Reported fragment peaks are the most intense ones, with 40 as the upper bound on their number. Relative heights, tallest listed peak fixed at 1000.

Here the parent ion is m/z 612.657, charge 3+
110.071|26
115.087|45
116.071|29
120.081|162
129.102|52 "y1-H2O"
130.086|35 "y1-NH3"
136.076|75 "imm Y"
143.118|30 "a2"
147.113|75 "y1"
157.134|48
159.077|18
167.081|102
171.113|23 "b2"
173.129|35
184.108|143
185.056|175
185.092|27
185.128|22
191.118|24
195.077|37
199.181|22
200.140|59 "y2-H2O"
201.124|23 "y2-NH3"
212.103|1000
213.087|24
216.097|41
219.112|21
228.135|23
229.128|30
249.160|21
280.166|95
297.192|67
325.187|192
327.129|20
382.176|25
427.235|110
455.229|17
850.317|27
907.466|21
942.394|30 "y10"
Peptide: LGIEGLVVIGGDGSYMGAK - low, 60%; alternatively none of these - low, 40%
Precursor neutral mass: 1834.949 Da

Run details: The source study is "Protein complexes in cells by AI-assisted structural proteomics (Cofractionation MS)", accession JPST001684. This one is from Bacillus subtilis subsp. subtilis str. 168. Experimental condition: strain: 168. Protein digestion was performed with trypsin. The data come from Q Exactive.